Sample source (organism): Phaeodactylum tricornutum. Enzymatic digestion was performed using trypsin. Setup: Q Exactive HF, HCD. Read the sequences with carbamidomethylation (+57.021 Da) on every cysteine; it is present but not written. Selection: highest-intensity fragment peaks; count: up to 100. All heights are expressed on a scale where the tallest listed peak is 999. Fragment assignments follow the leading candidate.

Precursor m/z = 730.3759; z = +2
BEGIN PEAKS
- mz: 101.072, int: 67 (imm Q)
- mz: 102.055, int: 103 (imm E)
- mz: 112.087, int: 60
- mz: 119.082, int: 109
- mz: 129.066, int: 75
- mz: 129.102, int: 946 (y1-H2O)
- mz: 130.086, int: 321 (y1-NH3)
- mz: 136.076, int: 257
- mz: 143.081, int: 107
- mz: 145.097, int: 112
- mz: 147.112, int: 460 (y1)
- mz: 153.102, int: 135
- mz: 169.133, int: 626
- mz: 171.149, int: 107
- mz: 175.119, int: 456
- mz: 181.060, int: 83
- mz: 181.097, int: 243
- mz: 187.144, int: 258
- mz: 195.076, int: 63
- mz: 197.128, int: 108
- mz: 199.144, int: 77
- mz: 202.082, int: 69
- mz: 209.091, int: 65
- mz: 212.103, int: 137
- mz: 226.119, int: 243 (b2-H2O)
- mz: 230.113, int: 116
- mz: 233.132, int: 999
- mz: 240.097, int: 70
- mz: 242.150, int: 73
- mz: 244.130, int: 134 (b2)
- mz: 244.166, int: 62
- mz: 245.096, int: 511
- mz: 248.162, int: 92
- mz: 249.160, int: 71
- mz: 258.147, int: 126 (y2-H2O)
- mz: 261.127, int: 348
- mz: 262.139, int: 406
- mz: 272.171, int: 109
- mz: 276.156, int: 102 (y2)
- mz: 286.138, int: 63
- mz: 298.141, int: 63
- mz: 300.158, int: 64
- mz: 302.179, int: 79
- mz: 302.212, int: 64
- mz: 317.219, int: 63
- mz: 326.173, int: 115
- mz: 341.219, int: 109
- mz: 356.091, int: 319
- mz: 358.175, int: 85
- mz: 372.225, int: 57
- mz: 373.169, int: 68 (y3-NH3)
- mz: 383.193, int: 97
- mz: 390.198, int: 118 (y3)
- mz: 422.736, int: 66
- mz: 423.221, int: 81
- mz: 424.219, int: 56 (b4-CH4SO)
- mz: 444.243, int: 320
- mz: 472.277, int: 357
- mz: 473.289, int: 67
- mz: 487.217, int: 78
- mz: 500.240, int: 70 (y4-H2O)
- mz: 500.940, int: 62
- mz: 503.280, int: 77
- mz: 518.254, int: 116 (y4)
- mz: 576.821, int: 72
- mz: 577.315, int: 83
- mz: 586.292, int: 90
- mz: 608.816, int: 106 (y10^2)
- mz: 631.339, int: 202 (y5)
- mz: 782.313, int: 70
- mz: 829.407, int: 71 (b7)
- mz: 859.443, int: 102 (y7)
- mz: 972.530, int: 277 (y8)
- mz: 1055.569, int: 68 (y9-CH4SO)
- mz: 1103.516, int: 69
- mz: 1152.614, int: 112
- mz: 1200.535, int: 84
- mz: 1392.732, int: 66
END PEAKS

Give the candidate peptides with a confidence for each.
DKPM[+15.9949]IEVIQNEK [confident]